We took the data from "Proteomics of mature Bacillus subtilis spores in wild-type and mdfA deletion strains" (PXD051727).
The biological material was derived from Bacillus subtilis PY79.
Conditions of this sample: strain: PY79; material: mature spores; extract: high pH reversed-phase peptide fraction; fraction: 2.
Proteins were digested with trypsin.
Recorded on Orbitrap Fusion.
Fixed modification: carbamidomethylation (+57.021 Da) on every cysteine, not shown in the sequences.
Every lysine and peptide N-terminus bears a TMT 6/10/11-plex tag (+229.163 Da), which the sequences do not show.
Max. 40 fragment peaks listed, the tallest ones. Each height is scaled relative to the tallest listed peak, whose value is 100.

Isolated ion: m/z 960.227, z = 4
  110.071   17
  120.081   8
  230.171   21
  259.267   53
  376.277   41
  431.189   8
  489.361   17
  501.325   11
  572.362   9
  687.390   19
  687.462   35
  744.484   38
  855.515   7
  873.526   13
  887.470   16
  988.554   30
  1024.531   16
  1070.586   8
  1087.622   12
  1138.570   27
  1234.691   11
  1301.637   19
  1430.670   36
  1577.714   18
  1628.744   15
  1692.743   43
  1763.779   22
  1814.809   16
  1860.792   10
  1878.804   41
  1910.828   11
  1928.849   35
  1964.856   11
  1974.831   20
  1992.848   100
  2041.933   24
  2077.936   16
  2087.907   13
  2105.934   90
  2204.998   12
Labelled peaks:
- Imm-H, 110.071
- Imm-F, 120.081
- intact tag, 230.171
- y1, 376.277
- y2, 489.361
- b3, 501.325
- b4, 572.362
- b5, 687.390
- y4, 687.462
- y5, 744.484
- y6-H2O, 855.515
- y6, 873.526
- b7, 887.470
- y7, 988.554
- b8, 1024.531
- y8, 1087.622
- b9, 1138.570
- y9, 1234.691
- b10, 1301.637
- b11, 1430.670
- b12, 1577.714
- b13-CH4SO, 1628.744
- b13, 1692.743
- b14, 1763.779
- b15-CH4SO, 1814.809
- b15-H2O, 1860.792
- b15, 1878.804
- b16-CH4SO, 1928.849
- a16, 1964.856
- b16-H2O, 1974.831
- b16, 1992.848
- b17-CH4SO, 2041.933
- a17, 2077.936
- b17-H2O, 2087.907
- b17, 2105.934
- b18, 2204.998
Candidate sequences:
1. SAIAN(+0.98)AEHNYEM(+15.99)DAN(+0.98)NLVISQAFVDEGPTLK (prob. 60%)
2. SAIAN(+0.98)AEHNYEM(+15.99)DANN(+0.98)LVISQAFVDEGPTLK (prob. 35%)
Same sequence; the site is what is uncertain.